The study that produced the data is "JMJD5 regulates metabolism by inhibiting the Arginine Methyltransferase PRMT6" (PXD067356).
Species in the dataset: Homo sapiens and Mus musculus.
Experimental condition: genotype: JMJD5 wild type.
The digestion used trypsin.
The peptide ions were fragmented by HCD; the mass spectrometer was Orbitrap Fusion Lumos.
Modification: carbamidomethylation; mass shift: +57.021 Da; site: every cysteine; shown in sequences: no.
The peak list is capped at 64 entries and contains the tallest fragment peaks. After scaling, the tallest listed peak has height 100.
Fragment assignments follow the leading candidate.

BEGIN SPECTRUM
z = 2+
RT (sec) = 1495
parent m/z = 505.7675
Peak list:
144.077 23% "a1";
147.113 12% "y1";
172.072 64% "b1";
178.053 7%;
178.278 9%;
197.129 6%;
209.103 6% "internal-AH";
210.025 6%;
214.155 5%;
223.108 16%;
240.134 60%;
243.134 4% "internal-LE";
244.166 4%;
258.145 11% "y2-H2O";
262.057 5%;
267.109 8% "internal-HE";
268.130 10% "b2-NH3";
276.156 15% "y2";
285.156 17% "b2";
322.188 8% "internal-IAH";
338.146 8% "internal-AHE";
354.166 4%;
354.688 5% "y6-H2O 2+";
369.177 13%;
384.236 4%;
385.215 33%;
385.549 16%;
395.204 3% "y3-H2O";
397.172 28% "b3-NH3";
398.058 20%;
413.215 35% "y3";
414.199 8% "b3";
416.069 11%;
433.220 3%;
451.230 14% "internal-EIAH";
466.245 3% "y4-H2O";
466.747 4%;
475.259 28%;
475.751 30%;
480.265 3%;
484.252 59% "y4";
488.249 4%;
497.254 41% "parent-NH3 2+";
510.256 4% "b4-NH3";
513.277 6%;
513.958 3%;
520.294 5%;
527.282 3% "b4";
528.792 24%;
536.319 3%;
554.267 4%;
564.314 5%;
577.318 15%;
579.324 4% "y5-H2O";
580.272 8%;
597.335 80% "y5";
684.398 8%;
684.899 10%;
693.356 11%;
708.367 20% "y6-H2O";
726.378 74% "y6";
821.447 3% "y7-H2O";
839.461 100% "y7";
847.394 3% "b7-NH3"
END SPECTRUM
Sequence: (+43.01)-QLEIAHEK
Confidence in the match: 80%
Also possible: nothing close
Neutral mass: 1009.520 Da